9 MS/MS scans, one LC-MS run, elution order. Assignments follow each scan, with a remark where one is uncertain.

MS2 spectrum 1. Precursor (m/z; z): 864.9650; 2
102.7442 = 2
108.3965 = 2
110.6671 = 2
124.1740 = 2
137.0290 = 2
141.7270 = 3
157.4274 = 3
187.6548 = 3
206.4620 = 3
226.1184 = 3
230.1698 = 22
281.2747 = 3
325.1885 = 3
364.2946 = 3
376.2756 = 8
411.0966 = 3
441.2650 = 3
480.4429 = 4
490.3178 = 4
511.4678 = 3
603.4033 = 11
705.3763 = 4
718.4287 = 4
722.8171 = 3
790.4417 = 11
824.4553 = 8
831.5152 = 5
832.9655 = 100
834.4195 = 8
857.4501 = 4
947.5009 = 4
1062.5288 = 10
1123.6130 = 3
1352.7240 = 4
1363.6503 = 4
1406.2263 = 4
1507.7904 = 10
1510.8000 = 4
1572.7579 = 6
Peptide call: [+229.1629]-M[+15.9949]QTYEIDLNK[+229.1629]
Reliability: 90%
Mods: a TMT 6/10/11-plex tag on the N-terminus, oxidation on M1 and a TMT 6/10/11-plex tag on K10
Intensity explained: 66%
Bonds covered: 7 of 9
Order taken from the database: Q2-T3, Y4-E5
Fragment assignments:
832.9655  precursor-CH4SO++
230.1698  intact tag
603.4033  y3+
1062.5288  b7-CH4SO+
376.2756  y1+
834.4195  b5-CH4SO+
831.5152  y5+
947.5009  b6-CH4SO+
1352.7240  y9+
490.3178  y2+
718.4287  y4+
705.3763  b4-CH4SO+
441.2650  b2-CH4SO+
1123.6130  y7+

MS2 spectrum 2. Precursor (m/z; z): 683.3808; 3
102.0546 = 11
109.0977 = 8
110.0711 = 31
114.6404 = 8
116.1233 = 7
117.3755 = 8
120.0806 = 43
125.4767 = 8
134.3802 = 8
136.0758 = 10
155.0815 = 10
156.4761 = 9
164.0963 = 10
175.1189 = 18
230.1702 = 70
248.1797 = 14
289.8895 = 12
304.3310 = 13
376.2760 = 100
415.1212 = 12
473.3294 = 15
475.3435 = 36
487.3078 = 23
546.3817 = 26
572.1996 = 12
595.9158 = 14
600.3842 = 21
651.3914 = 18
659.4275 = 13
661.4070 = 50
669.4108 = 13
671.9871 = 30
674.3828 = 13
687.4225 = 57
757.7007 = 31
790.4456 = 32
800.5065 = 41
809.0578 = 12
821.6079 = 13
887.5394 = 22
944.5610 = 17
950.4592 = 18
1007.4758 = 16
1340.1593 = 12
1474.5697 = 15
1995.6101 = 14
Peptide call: [+229.1629]-SLGLSLSGGEQEDAVK[+229.1629]
Reliability: 99%
Mods: a TMT 6/10/11-plex tag on the N-terminus and a TMT 6/10/11-plex tag on K16
Intensity explained: 51%
Bonds covered: 10 of 15
Order taken from the database: S1-G3, L4-S5, G9-Q11
Fragment assignments:
376.2760  y1+
230.1702  intact tag
687.4225  b5+
661.4070  y4+
800.5065  b6+
475.3435  y2+
790.4456  y5+
546.3817  y3+
487.3078  b3+
887.5394  b7+
944.5610  b8+
659.4275  a5+
669.4108  b5-H2O+
102.0546  imm(E)

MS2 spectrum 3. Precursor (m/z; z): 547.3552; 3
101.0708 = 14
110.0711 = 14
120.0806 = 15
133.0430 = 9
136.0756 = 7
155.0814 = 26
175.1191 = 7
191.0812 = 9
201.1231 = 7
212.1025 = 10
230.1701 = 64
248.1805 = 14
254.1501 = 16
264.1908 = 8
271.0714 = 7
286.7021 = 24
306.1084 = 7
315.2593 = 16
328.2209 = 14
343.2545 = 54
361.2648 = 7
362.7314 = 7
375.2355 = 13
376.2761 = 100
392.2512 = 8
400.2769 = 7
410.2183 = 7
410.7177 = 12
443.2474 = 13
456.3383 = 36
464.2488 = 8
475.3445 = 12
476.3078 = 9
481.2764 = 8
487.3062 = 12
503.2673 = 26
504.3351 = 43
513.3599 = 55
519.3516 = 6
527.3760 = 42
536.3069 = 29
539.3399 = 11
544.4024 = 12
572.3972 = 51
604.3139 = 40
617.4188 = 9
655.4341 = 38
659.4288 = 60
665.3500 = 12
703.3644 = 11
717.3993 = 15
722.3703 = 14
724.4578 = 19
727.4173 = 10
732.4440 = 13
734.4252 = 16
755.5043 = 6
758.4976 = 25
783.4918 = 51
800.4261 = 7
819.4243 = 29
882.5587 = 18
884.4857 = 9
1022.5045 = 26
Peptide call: [+229.1629]-LLAQQVVSPVK[+229.1629]
Reliability: 99%
Mods: a TMT 6/10/11-plex tag on the N-terminus and a TMT 6/10/11-plex tag on K11
Intensity explained: 46%
Bonds covered: 10 of 10
Order taken from the database: none
Fragment assignments:
376.2761  y1+
230.1701  intact tag
659.4288  y4+
343.2545  b1+
783.4918  b5+
572.3972  y3+
527.3760  b3+
655.4341  b4+
456.3383  b2+
758.4976  y5+
286.7021  y3++
882.5587  b6+
315.2593  a1+
101.0708  imm(Q)
475.3445  y2+

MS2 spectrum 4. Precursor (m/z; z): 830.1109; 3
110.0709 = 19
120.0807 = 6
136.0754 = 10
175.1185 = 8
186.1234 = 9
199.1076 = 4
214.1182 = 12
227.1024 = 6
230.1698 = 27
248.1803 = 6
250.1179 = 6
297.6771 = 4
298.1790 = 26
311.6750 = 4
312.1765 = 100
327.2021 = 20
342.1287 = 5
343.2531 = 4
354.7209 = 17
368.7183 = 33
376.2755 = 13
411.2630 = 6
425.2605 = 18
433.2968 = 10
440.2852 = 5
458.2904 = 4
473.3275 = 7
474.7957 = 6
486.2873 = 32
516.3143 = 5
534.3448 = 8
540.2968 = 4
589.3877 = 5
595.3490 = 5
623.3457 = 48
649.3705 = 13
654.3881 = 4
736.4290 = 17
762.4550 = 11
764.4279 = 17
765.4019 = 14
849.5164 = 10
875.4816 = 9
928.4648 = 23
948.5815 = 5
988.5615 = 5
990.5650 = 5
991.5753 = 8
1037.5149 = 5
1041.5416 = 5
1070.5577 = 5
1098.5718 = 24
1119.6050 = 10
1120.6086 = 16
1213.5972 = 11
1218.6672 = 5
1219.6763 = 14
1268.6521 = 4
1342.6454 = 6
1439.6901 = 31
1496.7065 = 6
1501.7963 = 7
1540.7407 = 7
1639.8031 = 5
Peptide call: [+229.1629]-QGAHIIVTPEDGIYGWVFTR
Reliability: 99%
Mods: a TMT 6/10/11-plex tag on the N-terminus
Intensity explained: 62%
Bonds covered: 13 of 19
Order taken from the database: Q1-A3, G15-T19
Fragment assignments:
312.1765  b4++
623.3457  b4+
368.7183  b5++
486.2873  b3+
1439.6901  y12+
230.1698  intact tag
1098.5718  y9+
928.4648  y7+
110.0709  imm(H)
425.2605  b6++
736.4290  b5+
765.4019  y6+
1213.5972  y10+
136.0754  imm(Y)
849.5164  b6+
175.1185  y1+
1540.7407  y13+
474.7957  b7++
120.0807  imm(F)
411.2630  IVTP internal
1342.6454  y11+
227.1024  PE internal
1041.5416  y8+
595.3490  a4+
948.5815  b7+
516.3143  b8-H2O++
1639.8031  y14+
342.1287  PED internal
199.1076  TP internal
458.2904  a3+

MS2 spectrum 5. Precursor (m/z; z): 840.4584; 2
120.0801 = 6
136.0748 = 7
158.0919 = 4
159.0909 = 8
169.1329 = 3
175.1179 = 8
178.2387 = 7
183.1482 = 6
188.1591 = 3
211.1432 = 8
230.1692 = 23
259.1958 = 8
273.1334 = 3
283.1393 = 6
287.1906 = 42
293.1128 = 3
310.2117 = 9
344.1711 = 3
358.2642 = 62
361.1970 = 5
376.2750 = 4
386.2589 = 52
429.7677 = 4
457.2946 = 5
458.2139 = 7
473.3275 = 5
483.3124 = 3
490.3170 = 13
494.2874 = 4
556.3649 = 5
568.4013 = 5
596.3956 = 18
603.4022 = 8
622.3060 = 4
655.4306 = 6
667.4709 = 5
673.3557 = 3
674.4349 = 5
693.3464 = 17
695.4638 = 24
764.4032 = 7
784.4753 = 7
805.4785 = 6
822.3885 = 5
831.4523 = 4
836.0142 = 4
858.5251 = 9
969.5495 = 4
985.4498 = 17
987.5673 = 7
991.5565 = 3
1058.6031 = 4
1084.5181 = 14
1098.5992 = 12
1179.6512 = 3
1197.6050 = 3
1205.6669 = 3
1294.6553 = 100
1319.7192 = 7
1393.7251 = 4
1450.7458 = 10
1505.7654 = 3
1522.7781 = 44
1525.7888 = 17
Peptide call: [+229.1629]-GVPLVYEAFNWR
Reliability: 99%
Mods: a TMT 6/10/11-plex tag on the N-terminus
Intensity explained: 73%
Bonds covered: 11 of 11
Order taken from the database: none
Fragment assignments:
1294.6553  y10+
358.2642  a2+
386.2589  b2+
287.1906  b1+
695.4638  b5+
230.1692  intact tag
596.3956  b4+
693.3464  y5+
985.4498  y7+
1084.5181  y8+
858.5251  b6+
310.2117  VPL internal
159.0909  imm(W)
175.1179  y1+
259.1958  a1+
211.1432  PL internal
987.5673  b7+
458.2139  y3-NH3+
1319.7192  b10+
136.0748  imm(Y)
120.0801  imm(F)
183.1482  PL-CO internal
361.1970  y2+
568.4013  a4+
822.3885  y6+
667.4709  a5+
1058.6031  b8+
831.4523  precursor-H2O++
969.5495  b7-H2O+
1393.7251  y11+
622.3060  y4+
158.0919  y1-NH3+
673.3557  PLVYEA internal
344.1711  y2-NH3+
1197.6050  y9+
483.3124  b3+
293.1128  YE internal
1205.6669  b9+

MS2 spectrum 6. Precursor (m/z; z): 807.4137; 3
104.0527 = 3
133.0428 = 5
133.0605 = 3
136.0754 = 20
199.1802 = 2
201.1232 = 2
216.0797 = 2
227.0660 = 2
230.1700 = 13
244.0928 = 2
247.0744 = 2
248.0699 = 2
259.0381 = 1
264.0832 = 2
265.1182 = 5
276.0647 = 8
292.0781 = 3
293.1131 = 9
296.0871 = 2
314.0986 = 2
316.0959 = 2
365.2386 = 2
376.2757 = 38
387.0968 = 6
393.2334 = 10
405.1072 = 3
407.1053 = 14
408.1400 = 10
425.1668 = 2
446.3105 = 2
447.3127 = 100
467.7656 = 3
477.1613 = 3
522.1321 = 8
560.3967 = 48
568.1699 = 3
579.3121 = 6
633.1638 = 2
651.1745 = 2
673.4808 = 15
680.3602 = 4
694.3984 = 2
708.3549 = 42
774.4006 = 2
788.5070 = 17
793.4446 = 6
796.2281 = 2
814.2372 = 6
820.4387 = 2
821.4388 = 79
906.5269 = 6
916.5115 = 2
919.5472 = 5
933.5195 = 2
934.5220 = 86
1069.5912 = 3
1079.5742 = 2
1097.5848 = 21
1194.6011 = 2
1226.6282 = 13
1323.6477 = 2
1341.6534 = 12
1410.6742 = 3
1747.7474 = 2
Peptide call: [+229.1629]-YWELIYEDC[+57.0215]MDLIAK[+229.1629]
Reliability: 99%
Mods: a TMT 6/10/11-plex tag on the N-terminus, carbamidomethylation on C9 and a TMT 6/10/11-plex tag on K15
Intensity explained: 92%
Bonds covered: 14 of 14
Order taken from the database: none
Fragment assignments:
447.3127  y2+
934.5220  b5+
821.4388  b4+
560.3967  y3+
708.3549  b3+
376.2757  y1+
1097.5848  b6+
136.0754  imm(Y)
788.5070  y5+
673.4808  y4+
407.1053  DC[+57.0215]M internal
1226.6282  b7+
230.1700  intact tag
1341.6534  b8+
393.2334  b1+
408.1400  YED internal
293.1131  YE internal
276.0647  DC[+57.0215] internal
522.1321  DC[+57.0215]MD internal
579.3121  b2+
906.5269  a5+
793.4446  a4+
387.0968  EDC[+57.0215]-H2O internal
919.5472  y6+
133.0428  imm(C(cam))
265.1182  YE-CO internal
680.3602  a3+
104.0527  imm(M)
405.1072  EDC[+57.0215] internal
1069.5912  a6+
568.1699  YEDC[+57.0215] internal
292.0781  C[+57.0215]M internal
1079.5742  y7+
1194.6011  y8+
1747.7474  b11+
247.0744  MD internal
365.2386  a1+
264.0832  C[+57.0215]M-CO internal
248.0699  DC[+57.0215]-CO internal
916.5115  b5-H2O+
1323.6477  y9+

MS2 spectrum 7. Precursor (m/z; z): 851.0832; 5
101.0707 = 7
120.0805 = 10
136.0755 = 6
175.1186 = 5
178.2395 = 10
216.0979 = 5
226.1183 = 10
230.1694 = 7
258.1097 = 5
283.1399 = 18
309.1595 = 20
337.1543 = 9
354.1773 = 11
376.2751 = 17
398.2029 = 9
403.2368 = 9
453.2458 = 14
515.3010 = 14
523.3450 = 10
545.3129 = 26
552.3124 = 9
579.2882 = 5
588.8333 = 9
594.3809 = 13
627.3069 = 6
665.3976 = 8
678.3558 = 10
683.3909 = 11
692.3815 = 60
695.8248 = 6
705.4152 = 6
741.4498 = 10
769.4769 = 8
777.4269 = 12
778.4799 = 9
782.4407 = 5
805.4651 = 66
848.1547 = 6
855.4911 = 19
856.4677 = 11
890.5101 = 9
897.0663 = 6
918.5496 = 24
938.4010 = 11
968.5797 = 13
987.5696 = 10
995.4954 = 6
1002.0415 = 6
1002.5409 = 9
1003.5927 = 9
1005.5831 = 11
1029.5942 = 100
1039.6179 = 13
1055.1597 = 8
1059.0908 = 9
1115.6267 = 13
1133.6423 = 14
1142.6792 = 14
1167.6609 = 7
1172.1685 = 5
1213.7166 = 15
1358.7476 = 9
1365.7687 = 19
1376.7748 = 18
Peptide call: [+229.1629]-SLDFILSQPQPGQAVVIIIGGAQEALYAIPGTHHLVLR
Reliability: 90%
Mods: a TMT 6/10/11-plex tag on the N-terminus
Intensity explained: 60%
Bonds covered: 13 of 37
Order taken from the database: S1-D3, P9-Q10, P11-I19, G20-L26, P30-L37
Fragment assignments:
1029.5942  y9+
805.4651  b5+
692.3815  b4+
545.3129  b3+
918.5496  b6+
283.1399  QPG internal
1376.7748  y12+
1213.7166  y11+
515.3010  y9++
453.2458  PGQAV internal
1142.6792  y10+
1133.6423  b8+
1115.6267  b8-H2O+
354.1773  QPQ internal
1005.5831  b7+
120.0805  imm(F)
987.5696  b7-H2O+
226.1183  QP internal
1002.5409  y19++ M+1
552.3124  PGQAVV internal
1358.7476  b10+
230.1694  intact tag
101.0707  imm(Q)
136.0755  imm(Y)
1002.0415  y19++
258.1097  QE internal
216.0979  SQ internal
175.1186  y1+
579.2882  PQPGQA internal

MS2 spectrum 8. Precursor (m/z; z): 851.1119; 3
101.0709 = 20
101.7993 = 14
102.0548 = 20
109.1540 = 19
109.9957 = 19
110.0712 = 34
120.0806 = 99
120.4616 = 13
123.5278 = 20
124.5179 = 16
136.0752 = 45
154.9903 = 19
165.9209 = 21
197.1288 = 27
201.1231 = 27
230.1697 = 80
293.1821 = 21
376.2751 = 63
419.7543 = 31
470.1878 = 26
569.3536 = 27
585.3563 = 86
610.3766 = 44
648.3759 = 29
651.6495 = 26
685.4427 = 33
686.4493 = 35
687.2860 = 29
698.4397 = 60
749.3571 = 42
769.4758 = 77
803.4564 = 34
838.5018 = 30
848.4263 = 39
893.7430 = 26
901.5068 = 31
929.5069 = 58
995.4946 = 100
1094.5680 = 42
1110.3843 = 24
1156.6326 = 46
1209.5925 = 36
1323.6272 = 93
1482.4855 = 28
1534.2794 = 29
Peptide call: [+229.1629]-GAQVIAC[+57.0215]LSVNDVFVTTEWGR
Reliability: 99%
Mods: a TMT 6/10/11-plex tag on the N-terminus and carbamidomethylation on C7
Intensity explained: 52%
Bonds covered: 10 of 20
Order taken from the database: G1-V4, L8-V10, T16-R21
Fragment assignments:
995.4946  y8+
120.0806  imm(F)
1323.6272  y11+
585.3563  b4+
230.1697  intact tag
769.4758  b6+
698.4397  b5+
929.5069  b7+
1094.5680  y9+
749.3571  y6+
848.4263  y7+
1209.5925  y10+
901.5068  a7+
201.1231  LS internal
102.0548  imm(E)
101.0709  imm(Q)

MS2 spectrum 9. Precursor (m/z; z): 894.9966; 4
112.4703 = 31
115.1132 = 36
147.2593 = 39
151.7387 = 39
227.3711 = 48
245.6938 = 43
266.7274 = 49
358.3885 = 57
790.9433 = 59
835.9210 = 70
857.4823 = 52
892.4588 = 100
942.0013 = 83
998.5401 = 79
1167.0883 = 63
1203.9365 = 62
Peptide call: [+229.1629]-VNLIGEHTDYNQGLVLPMALELVTVLVGSPR
Reliability: 60%
Fragment assignments:
892.4588  b14++
942.0013  b15++
998.5401  b16++
835.9210  b13++

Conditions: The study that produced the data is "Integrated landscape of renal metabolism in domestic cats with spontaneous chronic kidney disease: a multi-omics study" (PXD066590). The sample under study is from Felis catus. The study profiles metabolic reprogramming in the kidneys of domestic cats with spontaneous chronic kidney disease, comparing healthy controls, early-stage (IRIS 1/2) and late-stage (IRIS 3/4) CKD. Renal cortex and medulla proteomes were measured with TMT 6-plex multiplexing, with pooled reference channels in every set, alongside serum metabolomics and tissue RNA-seq. Sample details: material: kidney medulla. Proteins were proteolysed with trypsin. The mass spectrometer was Orbitrap Fusion Lumos.